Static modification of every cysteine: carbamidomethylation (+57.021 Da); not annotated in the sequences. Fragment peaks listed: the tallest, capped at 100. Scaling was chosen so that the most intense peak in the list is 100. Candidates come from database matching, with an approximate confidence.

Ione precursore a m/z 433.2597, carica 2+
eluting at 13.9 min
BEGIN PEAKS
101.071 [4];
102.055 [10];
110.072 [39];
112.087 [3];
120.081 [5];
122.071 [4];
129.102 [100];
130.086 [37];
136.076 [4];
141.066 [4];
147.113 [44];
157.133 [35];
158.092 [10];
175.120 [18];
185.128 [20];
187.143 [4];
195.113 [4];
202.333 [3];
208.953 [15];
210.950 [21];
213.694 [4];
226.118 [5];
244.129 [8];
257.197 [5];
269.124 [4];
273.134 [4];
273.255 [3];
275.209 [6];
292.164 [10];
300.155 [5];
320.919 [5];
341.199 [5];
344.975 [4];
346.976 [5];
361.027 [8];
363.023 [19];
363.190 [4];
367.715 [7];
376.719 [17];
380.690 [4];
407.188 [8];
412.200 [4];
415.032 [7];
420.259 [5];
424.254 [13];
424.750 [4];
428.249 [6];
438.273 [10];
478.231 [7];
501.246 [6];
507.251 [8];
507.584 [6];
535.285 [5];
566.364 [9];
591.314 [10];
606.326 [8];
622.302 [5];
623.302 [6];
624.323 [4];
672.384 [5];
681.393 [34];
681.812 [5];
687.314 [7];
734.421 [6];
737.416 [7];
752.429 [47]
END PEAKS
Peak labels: 147.113 (y1 +K), 275.209 (y2 +K), 438.273 (y3 +Y), 566.364 (y4 +K), 681.393 (y5 +D), 341.199 (y5++), 752.429 (y6 +A), 376.719 (y6++), 185.128 (b2 +LA), 300.155 (b3 +D), 428.249 (b4 +K), 591.314 (b5 +Y), 129.102 (y1-H2O), 130.086 (y1-NH3), 257.197 (y2-H2O), 420.259 (y3-H2O), 734.421 (y6-H2O), 367.715 (y6-H2O++), 157.133 (a2), 424.254 (p-H2O++), 424.750 (p-NH3++), 244.129 (int DK), 292.164 (int KY), 478.231 (int ADKY), 535.285 (int DKYK), 136.076 (immonium Y)
Proposed sequence: LADKYKK, probability 99%
Formula: C40H68N10O11 | Monoisotopic mass: 864.5069 Da | Error: -2.4 ppm | Intensity explained: 61% | Bonds covered: 6 of 6 | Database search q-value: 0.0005 | Protein: Protein disulfide-isomerase A6 (Pdia6, Q922R8) | Protein's organism: Mus musculus | Order taken from the database: none

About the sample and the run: Material from Mus musculus was analysed. Conditions of this sample: genotype: wild type; material: lung; extract: integral membrane fraction (carbonate-extracted); time: adult. Digestion of the proteins employed trypsin.